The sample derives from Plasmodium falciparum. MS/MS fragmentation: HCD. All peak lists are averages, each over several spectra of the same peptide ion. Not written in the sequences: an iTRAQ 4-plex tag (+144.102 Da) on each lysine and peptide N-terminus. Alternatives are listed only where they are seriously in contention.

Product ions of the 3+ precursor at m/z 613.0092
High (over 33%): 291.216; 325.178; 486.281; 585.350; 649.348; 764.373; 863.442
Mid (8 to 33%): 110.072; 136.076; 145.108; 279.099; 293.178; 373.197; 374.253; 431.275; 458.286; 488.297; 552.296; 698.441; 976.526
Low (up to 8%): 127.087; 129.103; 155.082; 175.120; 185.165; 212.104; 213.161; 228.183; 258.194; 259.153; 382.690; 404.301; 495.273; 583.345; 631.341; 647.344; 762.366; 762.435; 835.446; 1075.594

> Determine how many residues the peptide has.
A total of 14 residues.

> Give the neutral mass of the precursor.
1836.006 Da [(m/z − 1.00728) × 3].

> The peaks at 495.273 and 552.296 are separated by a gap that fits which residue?
The distance between the peaks is 57.023, which fits the residue mass of glycine (G), 57.021.

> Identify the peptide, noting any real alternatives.
NNIYDVLVIPGGM[+15.9949]K
Conf.: 99%

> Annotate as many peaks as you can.
291.216 y1, 495.273 y3, 552.296 y4, 325.178 y5++, 762.435 y6, 259.153 b1, 373.197 b2, 486.281 b3, 649.348 b4, 764.373 b5, 863.442 b6, 976.526 b7, 1075.594 b8, 374.253 y2-CH4SO, 431.275 y3-CH4SO, 488.297 y4-CH4SO, 585.350 y5-CH4SO, 293.178 y5-CH4SO++, 698.441 y6-CH4SO, 631.341 b4-H2O, 458.286 a3, 835.446 a6, 127.087 int PG-CO, 155.082 int PG, 185.165 int VL-CO, 212.104 int PGG, 213.161 int VL, 279.099 int YD, 136.076 imm(Y), 145.108 tag ion

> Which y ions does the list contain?
y1, y3, y4, y5 and y6.

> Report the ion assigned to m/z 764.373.
Identity of m/z 764.373: b5 - the first 5 residues (NNIYD), charge 1+.

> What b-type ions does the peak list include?
b1, b2, b3, b4, b5, b6, b7 and b8.